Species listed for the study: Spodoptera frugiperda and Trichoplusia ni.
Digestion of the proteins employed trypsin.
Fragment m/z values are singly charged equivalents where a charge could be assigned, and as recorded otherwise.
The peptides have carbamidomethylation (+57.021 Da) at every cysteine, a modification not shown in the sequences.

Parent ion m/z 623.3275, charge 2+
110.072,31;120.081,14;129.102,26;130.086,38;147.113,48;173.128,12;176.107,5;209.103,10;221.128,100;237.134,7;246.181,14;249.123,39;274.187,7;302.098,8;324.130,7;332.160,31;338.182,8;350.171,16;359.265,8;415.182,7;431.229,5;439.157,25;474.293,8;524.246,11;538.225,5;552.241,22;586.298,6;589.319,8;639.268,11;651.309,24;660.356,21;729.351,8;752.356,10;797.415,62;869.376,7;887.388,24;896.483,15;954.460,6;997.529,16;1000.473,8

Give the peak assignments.
147.113	y1 +K
246.181	y2 +V
359.265	y3 +L
474.293	y4 +D
589.319	y5 +D
660.356	y6 +A
797.415	y7 +H
896.483	y8 +V
997.529	y9 +T
249.123	b2 +TF
350.171	b3 +T
586.298	b5 +VH
887.388	b8 +ADD
1000.473	b9 +L
129.102	y1-18
130.086	y1-17
332.160	b3-18
431.229	b4-18
869.376	b8-18
221.128	a2
209.103	int HA
237.134	int VH
302.098	int ADD
324.130	int HAD
338.182	int TVH
415.182	int ADDL
439.157	int HADD
110.072	imm. H
120.081	imm. F

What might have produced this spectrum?
TFTVHADDLVK
Certainty: confident

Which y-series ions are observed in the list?
y1, y2, y3, y4, y5, y6, y7, y8 and y9.

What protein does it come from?
mitogen-activated protein kinase kinase (SFRICE_032701, A0A2H1VVK4, Spodoptera frugiperda), residues 39 to 49 (not unique: other genes encoding it, 1).

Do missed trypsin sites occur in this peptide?
No missed cleavages.

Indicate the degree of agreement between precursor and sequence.
Error in ppm: +0.3 (calculated m/z 623.3273).